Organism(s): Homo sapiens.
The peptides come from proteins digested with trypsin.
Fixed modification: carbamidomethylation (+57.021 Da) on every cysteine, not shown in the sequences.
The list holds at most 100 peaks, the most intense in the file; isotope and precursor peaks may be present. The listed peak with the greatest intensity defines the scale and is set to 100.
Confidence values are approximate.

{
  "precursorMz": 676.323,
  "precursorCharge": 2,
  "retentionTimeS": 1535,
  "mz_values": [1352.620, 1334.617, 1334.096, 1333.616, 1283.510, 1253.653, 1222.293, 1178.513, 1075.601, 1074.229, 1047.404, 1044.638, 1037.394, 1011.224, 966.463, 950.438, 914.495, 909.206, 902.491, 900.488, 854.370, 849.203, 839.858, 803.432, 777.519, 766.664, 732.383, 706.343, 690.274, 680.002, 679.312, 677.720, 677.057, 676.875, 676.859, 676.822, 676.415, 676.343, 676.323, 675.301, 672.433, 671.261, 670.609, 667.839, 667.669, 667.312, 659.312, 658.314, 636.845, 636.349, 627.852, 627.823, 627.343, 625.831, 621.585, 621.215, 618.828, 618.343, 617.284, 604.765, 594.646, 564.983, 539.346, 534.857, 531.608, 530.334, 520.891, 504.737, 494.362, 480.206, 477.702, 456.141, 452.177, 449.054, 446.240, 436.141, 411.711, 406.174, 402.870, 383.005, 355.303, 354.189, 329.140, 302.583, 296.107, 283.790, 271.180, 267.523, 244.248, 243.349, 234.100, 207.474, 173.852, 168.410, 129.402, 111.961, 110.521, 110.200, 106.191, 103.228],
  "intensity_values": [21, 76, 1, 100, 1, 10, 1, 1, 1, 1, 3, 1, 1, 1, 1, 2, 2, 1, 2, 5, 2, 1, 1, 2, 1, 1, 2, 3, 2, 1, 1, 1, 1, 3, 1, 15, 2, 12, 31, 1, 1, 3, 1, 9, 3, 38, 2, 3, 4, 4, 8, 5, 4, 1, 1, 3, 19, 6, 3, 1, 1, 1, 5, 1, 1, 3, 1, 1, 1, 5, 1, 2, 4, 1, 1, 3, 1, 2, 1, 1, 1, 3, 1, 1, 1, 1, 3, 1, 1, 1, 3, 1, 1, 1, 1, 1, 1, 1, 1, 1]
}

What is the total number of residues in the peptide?
11 residues long.

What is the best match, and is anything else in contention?
QRS[Phospho]PASDLELR [secure, 99%]

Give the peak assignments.
271.180: y2-NH3, 354.189: b3-H3PO4, 530.334: y4, 627.343: precursor-H3PO4^2+, 667.312: precursor-H2O^2+, 676.323: precursor^2+, 676.822: precursor^2+ iso1, 690.274: b6-NH3, 732.383: y6, 803.432: y7, 900.488: y8, 966.463: b9-H3PO4, 1047.404: b9-NH3

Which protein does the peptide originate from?
Striated muscle preferentially expressed protein kinase (SPEG, Q15772), residues 483 to 493.

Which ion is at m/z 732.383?
m/z 732.383 corresponds to y6, i.e. the last 6 residues (SDLELR), charge 1+.